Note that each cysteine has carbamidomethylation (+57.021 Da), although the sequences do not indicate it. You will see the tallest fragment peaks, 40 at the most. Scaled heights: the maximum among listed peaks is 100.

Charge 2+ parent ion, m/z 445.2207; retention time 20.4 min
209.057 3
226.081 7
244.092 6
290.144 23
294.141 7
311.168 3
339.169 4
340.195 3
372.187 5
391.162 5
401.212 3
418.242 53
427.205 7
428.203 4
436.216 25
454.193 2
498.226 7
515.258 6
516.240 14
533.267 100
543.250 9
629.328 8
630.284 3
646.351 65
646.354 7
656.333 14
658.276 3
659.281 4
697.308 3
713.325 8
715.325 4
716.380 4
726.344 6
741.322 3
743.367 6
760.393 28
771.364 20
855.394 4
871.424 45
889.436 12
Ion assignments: 290.144: y2 +DR; 418.242: y3 +K; 533.267: y4 +D; 646.351: y5 +L; 760.393: y6 +N; 244.092: b2 +EN; 715.325: b6; 401.212: y3-NH3; 515.258: y4-H2O; 516.240: y4-NH3; 629.328: y5-NH3; 743.367: y6-NH3; 372.187: y6-NH3++; 226.081: b2-H2O; 339.169: b3-H2O; 454.193: b4-H2O; 697.308: b6-H2O; 436.216: parent-H2O++; 889.436: parent
Matches:
#1 ENLDKDR - 99%
Mods: none
Elemental formula: C35H60N12O15
Theoretical neutral mass: 888.4301 Da
Matched intensity: 69%
Bonds covered: 6 of 6
Species: Caulobacter vibrioides
Residues the ladder does not order: none

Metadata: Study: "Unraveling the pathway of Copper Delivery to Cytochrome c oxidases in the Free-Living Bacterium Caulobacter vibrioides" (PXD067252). Organism of origin: Caulobacter vibrioides NA1000. Sample details: strain: NA1000; material: whole cells. Protein digestion was performed with trypsin. Instrument = timsTOF Pro.